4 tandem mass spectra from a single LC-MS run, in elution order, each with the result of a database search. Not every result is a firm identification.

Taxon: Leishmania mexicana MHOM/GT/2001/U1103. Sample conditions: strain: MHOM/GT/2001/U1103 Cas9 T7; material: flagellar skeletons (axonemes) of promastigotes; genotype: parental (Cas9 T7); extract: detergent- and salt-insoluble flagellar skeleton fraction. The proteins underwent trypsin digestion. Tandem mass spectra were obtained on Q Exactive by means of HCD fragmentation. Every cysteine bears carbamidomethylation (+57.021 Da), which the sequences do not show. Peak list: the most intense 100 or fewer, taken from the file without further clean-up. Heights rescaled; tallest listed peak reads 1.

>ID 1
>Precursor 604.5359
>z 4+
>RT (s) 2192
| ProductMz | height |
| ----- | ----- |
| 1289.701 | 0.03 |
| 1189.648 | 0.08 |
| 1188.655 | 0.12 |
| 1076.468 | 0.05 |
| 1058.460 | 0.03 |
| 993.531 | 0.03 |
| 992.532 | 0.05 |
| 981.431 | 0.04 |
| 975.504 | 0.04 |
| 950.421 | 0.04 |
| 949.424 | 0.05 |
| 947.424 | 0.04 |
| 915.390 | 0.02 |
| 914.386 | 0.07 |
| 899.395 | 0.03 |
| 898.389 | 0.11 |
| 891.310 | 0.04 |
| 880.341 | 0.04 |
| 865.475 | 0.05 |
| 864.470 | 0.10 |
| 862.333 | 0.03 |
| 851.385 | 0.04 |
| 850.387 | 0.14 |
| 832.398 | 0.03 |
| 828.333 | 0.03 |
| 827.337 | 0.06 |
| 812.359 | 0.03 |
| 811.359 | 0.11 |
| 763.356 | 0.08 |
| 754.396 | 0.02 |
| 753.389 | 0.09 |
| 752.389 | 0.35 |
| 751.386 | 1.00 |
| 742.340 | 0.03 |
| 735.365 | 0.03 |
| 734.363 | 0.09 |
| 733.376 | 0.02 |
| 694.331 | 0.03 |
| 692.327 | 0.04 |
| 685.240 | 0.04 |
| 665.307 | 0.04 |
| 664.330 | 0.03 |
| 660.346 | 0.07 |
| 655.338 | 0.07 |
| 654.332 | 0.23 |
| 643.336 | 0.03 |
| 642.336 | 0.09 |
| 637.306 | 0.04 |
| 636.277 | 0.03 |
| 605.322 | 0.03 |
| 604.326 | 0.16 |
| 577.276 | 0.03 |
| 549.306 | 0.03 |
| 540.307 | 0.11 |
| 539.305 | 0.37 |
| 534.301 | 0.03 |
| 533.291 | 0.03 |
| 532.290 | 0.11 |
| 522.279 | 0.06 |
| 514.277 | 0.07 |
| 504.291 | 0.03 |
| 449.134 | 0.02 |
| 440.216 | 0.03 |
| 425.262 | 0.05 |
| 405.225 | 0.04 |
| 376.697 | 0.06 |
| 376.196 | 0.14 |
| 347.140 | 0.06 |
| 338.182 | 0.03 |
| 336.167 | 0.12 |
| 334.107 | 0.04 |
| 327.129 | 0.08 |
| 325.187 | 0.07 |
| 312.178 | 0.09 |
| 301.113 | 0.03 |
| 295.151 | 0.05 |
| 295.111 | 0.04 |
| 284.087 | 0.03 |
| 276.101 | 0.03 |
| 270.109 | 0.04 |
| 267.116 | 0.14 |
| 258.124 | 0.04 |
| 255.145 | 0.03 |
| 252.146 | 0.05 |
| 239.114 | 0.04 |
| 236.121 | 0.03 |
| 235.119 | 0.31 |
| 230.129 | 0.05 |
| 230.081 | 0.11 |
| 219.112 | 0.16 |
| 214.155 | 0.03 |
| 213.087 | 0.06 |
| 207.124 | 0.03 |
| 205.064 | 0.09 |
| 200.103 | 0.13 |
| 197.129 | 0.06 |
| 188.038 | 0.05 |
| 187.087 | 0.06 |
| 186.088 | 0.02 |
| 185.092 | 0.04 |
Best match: AAGM(ox)EDGQDPHTPVQLPDNLHR isolated at M+1 99%
Backbone bonds with an ion: 12 of 21 | Protein: EF-hand domain-containing protein (LMXM_24_1560, E9AX01) | Protein positions: 279-300
Peak labels: y6+ = 751.386 | y4+ = 539.305 | y6+ isotope = 752.389 | internal PH = 235.119 | y5+ = 654.332 | y6++ = 376.196 | b3+ = 200.103 | y10+ = 1188.655 | internal PHT = 336.167 | y4+ isotope = 540.307 | internal PHTPV = 532.290 | y7+ = 864.470 | internal GM(ox) = 205.064 | y6-NH3+ = 734.363 | y2+ = 312.178 | y6+ 2nd isotope = 753.389 | internal PDN = 327.129 | y10+ isotope = 1189.648 | y5+ isotope = 655.338 | internal PVQ = 325.187 | internal PHTPVQ = 660.346 | internal DP = 213.087 | y6++ isotope = 376.697 | y4-NH3+ = 522.279 | internal PV = 197.129 | b4+ = 347.140 | y7+ isotope = 865.475 | y3+ = 425.262 | y2-NH3+ = 295.151 | y8+ = 992.532 | internal HT = 239.114 | internal GM(ox)E = 334.107 | y5-NH3+ = 637.306 | y8-NH3+ = 975.504 | internal DP-CO = 185.092 | b9+ = 891.310 | internal PH isotope = 236.121 | y6-NH3+ isotope = 735.365 | internal AGM(ox) = 276.101 | internal DGQ = 301.113 | internal PDNLH = 577.276 | y11+ = 1289.701 | internal PH-CO = 207.124 | y8+ isotope = 993.531 | internal LPDN = 440.216 | internal PHTPV isotope = 533.291 | y6+ 3rd isotope = 754.396 | internal GM(ox)ED = 449.134 | internal GQ = 186.088 | y6-H2O+ = 733.376

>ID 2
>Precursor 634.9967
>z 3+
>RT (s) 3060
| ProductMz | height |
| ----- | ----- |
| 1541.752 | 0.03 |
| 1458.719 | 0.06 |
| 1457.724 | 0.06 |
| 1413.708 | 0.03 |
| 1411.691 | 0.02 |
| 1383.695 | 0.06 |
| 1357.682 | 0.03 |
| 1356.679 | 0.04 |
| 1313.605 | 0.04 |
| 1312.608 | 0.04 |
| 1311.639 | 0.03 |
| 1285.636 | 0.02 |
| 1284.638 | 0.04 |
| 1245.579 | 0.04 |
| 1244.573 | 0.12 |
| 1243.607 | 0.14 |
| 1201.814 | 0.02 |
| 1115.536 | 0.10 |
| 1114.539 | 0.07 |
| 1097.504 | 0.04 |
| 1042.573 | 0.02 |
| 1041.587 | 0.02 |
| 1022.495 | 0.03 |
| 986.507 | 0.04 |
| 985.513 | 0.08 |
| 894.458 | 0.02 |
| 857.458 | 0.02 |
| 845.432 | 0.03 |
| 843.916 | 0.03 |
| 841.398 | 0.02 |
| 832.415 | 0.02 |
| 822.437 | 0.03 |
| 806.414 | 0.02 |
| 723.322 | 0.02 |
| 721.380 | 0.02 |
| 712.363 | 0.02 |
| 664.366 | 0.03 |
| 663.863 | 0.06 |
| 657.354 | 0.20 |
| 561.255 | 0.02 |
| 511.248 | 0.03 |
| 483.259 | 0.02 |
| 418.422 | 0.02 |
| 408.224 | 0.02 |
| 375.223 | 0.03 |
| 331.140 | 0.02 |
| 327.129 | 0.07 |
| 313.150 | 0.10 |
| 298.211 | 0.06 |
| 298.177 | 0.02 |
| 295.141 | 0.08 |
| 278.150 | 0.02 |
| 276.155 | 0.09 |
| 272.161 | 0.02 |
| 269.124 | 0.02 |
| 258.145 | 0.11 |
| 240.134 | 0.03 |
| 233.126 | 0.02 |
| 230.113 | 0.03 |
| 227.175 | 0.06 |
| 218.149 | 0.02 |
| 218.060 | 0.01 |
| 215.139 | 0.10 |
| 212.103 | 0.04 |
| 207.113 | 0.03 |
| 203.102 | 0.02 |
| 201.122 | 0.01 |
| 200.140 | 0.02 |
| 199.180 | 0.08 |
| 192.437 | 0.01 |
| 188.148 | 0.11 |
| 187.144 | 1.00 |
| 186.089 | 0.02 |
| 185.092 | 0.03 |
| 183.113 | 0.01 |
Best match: TIGATTLEEYRQYVEK isolated at M+2 99%
Backbone bonds with an ion: 10 of 15 | Protein: ATP-dependent Clp protease subunit, heat shock protein 100 (HSP100) (LMXM_08_29_1270, E9ALU6) | Protein positions: 309-324
Peak labels: a2+ = 187.144 | y9+ = 1243.607 | y2-H2O+ = 258.145 | a2+ isotope = 188.148 | b2+ = 215.139 | y8+ isotope = 1115.536 | y2+ = 276.155 | y7+ = 985.513 | y8+ = 1114.539 | y11+ = 1457.724 | y11+ isotope = 1458.719 | y7+ isotope = 986.507 | internal GAT-H2O = 212.103 | y10+ = 1356.679 | internal TT-H2O = 185.092 | y12-NH3+ = 1541.752 | y10+ isotope = 1357.682 | internal GAT = 230.113 | y6+ = 822.437 | y3+ = 375.223 | y14++ = 843.916 | y13-H2O++ = 806.414 | internal TT = 203.102 | b3+ = 272.161

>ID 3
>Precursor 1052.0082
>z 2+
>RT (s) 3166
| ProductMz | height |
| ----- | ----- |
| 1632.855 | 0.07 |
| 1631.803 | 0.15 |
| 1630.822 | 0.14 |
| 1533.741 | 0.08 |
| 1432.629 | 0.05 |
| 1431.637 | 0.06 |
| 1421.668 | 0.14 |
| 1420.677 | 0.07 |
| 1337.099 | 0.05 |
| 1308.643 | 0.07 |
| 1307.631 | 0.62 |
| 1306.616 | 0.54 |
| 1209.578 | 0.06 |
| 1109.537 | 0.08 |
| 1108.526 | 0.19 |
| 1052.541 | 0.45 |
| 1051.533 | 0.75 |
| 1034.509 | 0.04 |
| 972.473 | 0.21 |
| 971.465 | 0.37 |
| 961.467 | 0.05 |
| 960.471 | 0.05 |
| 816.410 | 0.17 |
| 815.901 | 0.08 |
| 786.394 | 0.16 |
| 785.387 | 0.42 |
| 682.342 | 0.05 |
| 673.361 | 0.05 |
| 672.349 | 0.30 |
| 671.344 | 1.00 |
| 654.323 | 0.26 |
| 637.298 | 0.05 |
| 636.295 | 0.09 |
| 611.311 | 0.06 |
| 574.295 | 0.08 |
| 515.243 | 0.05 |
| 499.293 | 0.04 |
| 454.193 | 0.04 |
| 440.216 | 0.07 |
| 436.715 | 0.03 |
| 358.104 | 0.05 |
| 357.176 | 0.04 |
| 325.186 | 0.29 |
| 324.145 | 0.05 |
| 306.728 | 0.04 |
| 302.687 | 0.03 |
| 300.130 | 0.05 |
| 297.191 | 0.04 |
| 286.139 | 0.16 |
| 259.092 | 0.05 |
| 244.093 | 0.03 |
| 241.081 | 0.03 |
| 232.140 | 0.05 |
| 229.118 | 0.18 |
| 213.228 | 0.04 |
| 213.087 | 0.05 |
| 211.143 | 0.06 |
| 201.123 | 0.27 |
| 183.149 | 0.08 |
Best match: DLGADPLNPTHWNPPSSAGR isolated at M+1 99%
Backbone bonds with an ion: 14 of 19 | Protein: Uncharacterized protein (LMXM_32_0140, E9B3J2) | Protein positions: 150-169
Peak labels: y7+ = 671.344 | y12+ isotope = 1307.631 | y12+ = 1306.616 | y8+ = 785.387 | y9+ = 971.465 | y7+ isotope = 672.349 | internal PLN = 325.186 | a2+ = 201.123 | y7-NH3+ = 654.323 | y9+ isotope = 972.473 | y10+ = 1108.526 | b2+ = 229.118 | b3+ = 286.139 | y8+ isotope = 786.394 | y15+ = 1630.822 | internal PL-CO = 183.149 | y6+ = 574.295 | y10+ isotope = 1109.537 | y15++ = 815.901 | y14+ = 1533.741 | y13+ = 1420.677 | internal DPLN = 440.216 | y12+ 2nd isotope = 1308.643 | internal PL = 211.143 | y11+ = 1209.578 | b13+ = 1431.637 | b13+ isotope = 1432.629 | b7+ = 682.342 | y2+ = 232.140 | internal DP = 213.087 | internal HW = 324.145 | b4+ = 357.176 | b5-H2O+ = 454.193 | internal GAD = 244.093

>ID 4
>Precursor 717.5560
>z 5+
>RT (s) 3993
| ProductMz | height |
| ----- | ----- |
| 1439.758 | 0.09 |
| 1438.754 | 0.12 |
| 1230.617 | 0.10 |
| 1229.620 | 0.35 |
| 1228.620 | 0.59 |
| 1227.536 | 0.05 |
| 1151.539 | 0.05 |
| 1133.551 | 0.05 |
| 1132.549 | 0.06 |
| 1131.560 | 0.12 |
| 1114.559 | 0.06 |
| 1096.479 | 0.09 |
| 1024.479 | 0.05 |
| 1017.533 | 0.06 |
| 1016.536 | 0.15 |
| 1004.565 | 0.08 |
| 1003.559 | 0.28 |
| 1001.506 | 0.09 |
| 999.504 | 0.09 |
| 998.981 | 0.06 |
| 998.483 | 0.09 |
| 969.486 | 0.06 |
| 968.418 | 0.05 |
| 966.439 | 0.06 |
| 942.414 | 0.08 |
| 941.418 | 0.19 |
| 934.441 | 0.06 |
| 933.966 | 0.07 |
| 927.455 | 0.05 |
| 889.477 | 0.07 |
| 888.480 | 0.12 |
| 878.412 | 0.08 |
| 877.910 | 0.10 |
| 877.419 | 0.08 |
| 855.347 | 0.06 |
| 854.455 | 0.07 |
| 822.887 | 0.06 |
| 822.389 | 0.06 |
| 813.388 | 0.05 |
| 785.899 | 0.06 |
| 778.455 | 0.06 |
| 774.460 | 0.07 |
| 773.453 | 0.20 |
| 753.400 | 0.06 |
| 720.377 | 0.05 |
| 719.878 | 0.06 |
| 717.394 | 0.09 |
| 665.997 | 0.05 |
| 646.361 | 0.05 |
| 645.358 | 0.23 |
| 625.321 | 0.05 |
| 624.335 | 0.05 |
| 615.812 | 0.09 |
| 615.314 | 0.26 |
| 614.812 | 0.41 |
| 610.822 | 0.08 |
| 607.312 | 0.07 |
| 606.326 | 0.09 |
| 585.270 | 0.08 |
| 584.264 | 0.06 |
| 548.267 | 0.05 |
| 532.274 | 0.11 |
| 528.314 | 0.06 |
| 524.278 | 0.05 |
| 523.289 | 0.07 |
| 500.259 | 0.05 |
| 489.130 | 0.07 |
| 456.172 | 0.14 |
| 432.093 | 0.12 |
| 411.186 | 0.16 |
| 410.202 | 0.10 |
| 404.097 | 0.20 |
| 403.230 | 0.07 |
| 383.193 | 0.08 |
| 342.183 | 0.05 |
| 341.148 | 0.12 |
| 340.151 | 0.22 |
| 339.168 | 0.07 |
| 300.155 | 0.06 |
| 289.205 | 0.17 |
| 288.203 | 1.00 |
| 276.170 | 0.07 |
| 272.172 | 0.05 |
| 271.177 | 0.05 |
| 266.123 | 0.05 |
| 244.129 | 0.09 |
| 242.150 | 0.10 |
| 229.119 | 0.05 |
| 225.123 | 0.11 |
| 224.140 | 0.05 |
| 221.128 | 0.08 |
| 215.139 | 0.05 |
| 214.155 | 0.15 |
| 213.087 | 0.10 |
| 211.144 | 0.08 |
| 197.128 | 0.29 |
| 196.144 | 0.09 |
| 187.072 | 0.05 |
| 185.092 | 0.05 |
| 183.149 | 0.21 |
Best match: QLDALTFKMEEEAHQLQMPIPDQDKLEDLR isolated at M+2 40% / QLDALTFKMEEEAHQLQ(deam)MPIPDQDKLEDLR isolated at M+1 40% / QLDALTFKMEEEAHQ(deam)LQMPIPDQDKLEDLR isolated at M+1 5%
Deamidation and a 13C precursor both add about 1 Da.
Protein: Dynein heavy chain, cytoplasmic (LMXM_25_0980, E9AXH6) | Protein positions: 1193-1222
Peak labels, taking the likeliest candidate: y2+ = 288.203 | y10+ = 1228.620 | y10++ = 614.812 | y10+ isotope = 1229.620 | internal LT-H2O = 197.128 | y10++ isotope = 615.314 | y5+ = 645.358 | b3-NH3+ = 340.151 | internal PI-CO = 183.149 | y6+ = 773.453 | y2+ isotope = 289.205 | b4-NH3+ = 411.186 | y8+ = 1016.536 | a2+ = 214.155 | internal PDQD = 456.172 | y12+ = 1438.754 | internal PDQ = 341.148 | y7+ = 888.480 | y9+ = 1131.560 | y4+ = 532.274 | b2-NH3+ = 225.123 | internal PD = 213.087 | b4-H2O+ = 410.202 | y10+ 2nd isotope = 1230.617 | b15-NH3++ = 877.910 | b2+ = 242.150 | b17-NH3++ = 998.483 | y10++ 2nd isotope = 615.812 | y8-NH3+ = 999.504 | internal DK = 244.129 | y12+ isotope = 1439.758 | internal PDQDK isotope = 585.270 | b15-NH3++ isotope = 878.412 | internal PI = 211.144 | b15-H2O++ = 877.419 | y6+ isotope = 774.460 | internal FK = 276.170 | b3-H2O+ = 339.168 | b16-H2O++ = 933.966 | b5-H2O+ = 523.289 | y7+ isotope = 889.477 | y3+ = 403.230 | b16-NH3++ = 934.441 | b17-NH3++ isotope = 998.981 | b14++ = 822.389 | b14++ isotope = 822.887 | y8+ isotope = 1017.533 | internal PDQDK = 584.264 | internal LDA = 300.155 | y12++ = 719.878 | b2-H2O+ = 224.140 | y8-NH3++ = 500.259 | b6-H2O+ = 624.335 | b14-H2O++ = 813.388 | b5-NH3+ = 524.278 | internal MPI = 342.183 | internal DA = 187.072 | b6-NH3+ = 625.321 | internal LT = 215.139 | y2-NH3+ = 271.177 | y12++ isotope = 720.377 | internal HQ = 266.123 | y5+ isotope = 646.361 | internal PD-CO = 185.092 | internal LD = 229.119